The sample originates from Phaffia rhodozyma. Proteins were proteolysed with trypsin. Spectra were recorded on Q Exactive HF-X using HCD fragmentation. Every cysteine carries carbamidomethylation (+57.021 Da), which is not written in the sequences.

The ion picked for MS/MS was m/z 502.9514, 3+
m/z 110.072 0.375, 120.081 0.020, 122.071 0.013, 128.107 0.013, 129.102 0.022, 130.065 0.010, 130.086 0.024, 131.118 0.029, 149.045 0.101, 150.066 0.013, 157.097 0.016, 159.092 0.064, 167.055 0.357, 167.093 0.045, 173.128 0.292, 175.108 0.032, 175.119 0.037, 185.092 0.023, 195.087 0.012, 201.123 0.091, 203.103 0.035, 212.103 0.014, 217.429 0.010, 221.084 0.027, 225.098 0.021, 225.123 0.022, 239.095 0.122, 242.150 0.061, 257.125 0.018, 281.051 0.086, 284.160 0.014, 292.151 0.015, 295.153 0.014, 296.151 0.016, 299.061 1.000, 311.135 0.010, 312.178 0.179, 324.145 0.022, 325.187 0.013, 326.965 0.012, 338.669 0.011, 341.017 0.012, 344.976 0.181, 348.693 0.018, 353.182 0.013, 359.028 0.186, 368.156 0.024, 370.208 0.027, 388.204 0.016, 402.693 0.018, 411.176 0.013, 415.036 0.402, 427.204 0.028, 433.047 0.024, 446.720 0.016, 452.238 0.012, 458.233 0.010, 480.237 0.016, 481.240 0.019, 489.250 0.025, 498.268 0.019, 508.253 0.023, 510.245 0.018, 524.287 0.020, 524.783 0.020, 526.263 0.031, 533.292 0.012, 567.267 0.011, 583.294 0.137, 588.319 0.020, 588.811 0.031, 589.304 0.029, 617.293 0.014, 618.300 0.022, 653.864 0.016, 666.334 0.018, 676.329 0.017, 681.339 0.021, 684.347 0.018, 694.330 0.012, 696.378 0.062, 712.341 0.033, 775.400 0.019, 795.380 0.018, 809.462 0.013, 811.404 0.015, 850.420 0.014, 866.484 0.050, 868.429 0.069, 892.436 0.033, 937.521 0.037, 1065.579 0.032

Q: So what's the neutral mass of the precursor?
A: Result 1505.832 Da; calc: (m/z − 1.00728) × 3.

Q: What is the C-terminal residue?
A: Arginine, R.

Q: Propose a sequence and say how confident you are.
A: TVLQQAGLLGVDHR (very strong, 99%)

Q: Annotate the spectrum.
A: 110.072 -> imm H; 173.128 -> a2; 312.178 -> y2; 583.294 -> y5; 201.123 -> b2; 696.378 -> y6; 242.150 -> internal AGL; 866.484 -> y8; 937.521 -> y9; 175.119 -> y1; 1065.579 -> y10; 588.811 -> y11-NH3++; 427.204 -> y3; 370.208 -> internal LQQ; 524.783 -> y10-NH3++; 524.287 -> y10-H2O++; 588.319 -> y11-H2O++; 257.125 -> internal QAG; 348.693 -> y6++; 653.864 -> y12++; 292.151 -> y5++; 295.153 -> y2-NH3; 809.462 -> y7; 533.292 -> y10++

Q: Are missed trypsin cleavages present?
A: No missed sites.

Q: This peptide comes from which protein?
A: Mitochondrial/chloroplast ribosomal protein S9 (A0A0F7SLX7), residues 504 to 517.